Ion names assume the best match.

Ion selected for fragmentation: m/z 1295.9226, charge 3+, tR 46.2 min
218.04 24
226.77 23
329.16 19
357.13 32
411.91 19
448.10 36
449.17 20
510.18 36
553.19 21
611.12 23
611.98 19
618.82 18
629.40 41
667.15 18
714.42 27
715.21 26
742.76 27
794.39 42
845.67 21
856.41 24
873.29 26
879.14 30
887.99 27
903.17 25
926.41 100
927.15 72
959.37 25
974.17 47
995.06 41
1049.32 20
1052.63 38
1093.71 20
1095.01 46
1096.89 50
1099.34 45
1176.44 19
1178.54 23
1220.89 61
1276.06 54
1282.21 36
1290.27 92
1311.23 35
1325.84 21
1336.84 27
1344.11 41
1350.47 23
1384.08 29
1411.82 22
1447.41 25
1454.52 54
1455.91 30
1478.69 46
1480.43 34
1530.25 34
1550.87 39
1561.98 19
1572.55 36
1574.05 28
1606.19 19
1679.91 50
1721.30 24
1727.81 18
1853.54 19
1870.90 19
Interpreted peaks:
- y2, 218.04
- y3-H2O, 329.16
- y4, 448.10
- b5-H2O, 510.18
- b6-H2O, 611.12
- b6, 629.40
- a7, 714.42
- y18(2+), 926.41
- y24(2+) or y36(3+), 1220.89
- p-H2O(3+), 1290.27
- b29(2+), 1454.52
- y29(2+), 1478.69
- y31(2+), 1572.55
- b32(2+), 1606.19
- y33(2+), 1679.91
Matches:
  PEETATLSTGTEKTEDTATAPSTSADKADGMDIDTEAK (confidence 90%)
Molecular formula: C157H257N41O71S; Calculated monoisotopic mass: 3884.7481 Da; Precursor mass error: -0.5 ppm; Bond coverage: 9 of 37

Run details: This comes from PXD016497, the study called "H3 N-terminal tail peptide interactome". Sample species: Xenopus laevis. Conditions of this sample: material: egg extract; extract: biotinylated H3.3 N-terminal tail peptide pull-down, streptavidin beads. Protease: trypsin. MS/MS on Orbitrap Fusion, fragmentation by HCD. The fragment scans are low resolution (about ±0.5 m/z).